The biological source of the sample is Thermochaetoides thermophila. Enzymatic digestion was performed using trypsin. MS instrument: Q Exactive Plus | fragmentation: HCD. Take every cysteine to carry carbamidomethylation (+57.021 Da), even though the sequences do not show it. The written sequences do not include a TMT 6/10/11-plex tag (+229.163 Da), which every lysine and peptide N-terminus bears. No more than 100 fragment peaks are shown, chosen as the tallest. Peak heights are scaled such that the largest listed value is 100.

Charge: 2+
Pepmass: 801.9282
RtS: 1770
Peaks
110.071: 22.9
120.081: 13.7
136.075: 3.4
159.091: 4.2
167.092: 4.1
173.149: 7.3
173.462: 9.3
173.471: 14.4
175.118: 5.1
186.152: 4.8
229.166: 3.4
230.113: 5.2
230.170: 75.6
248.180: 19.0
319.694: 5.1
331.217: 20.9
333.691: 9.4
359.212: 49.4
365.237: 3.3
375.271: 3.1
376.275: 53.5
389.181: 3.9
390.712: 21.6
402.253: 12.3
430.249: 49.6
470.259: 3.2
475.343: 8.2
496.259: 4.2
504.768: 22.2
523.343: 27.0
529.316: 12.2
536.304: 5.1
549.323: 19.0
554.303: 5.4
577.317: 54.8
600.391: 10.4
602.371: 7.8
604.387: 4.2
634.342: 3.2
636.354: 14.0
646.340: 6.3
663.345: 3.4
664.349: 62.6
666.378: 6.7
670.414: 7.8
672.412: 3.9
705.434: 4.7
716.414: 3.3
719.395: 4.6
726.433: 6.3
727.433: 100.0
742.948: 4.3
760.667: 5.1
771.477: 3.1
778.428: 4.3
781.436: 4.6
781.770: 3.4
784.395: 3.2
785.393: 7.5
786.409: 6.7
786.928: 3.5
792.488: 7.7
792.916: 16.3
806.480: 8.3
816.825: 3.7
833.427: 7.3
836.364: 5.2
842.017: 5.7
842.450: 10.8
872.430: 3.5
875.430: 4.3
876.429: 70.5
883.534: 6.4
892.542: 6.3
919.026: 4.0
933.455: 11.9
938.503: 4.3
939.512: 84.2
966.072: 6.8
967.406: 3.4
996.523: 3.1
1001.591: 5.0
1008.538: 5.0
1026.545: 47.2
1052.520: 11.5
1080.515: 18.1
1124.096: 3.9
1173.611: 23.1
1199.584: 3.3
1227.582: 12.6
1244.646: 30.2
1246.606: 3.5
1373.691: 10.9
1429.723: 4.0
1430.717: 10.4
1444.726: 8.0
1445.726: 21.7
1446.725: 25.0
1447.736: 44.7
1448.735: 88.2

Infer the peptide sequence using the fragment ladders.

The precursor, m/z 801.9282 with charge state 2+, has neutral mass 1601.842 Da.

y-ion ladder, read starting at the C-terminus, from H2O plus a proton (19.018):
y1 376.275: +357.257 = K(+229.16)
y2 523.343: +147.068 = F
y3 670.414: +147.071 = F
y4 727.433: +57.019 = G
y6 939.512: +212.079 = a gap (could be D + P, in either order)
y7 1026.545: +87.033 = S
y8 1173.611: +147.066 = F
y9 1244.646: +71.035 = A
How far from the last y ion to MH+? 358.20 = E with the terminal +229.16

From a start of one proton (1.007), the b ions read from the N-terminal end:
b1 359.212: +358.205 = E with the terminal +229.16
b2 430.249: +71.037 = A
b3 577.317: +147.068 = F
b4 664.349: +87.032 = S
b6 876.429: +212.080 = a gap (could be D + P, in either order)
b7 933.455: +57.026 = G
b8 1080.515: +147.060 = F
b9 1227.582: +147.067 = F
(MH+ - H2O) less the final b ion: 357.26 = K(+229.16)

So far the sequence reads EAFS{212.080}GFFK, with masses in place of the unread parts.

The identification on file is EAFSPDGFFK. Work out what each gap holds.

PD accounts for the 212.080 gap (calc. 212.080).
Total: 1601.850 Da calculated, 1601.842 Da from the precursor.

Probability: 99%
Fragment assignments: 120.081 is imm F; 230.170 is intact tag; 331.217 is a1; 359.212 is b1; 376.275 is y1; 402.253 is a2; 430.249 is b2; 470.259 is y6 2+; 504.768 is y7-H2O 2+; 523.343 is y2; 549.323 is a3; 577.317 is b3; 636.354 is a4; 646.340 is b4-H2O; 664.349 is b4; 670.414 is y3; 727.433 is y4; 876.429 is b6; 933.455 is b7; 939.512 is y6; 1008.538 is y7-H2O; 1026.545 is y7; 1052.520 is a8; 1080.515 is b8; 1173.611 is y8; 1199.584 is a9; 1227.582 is b9; 1244.646 is y9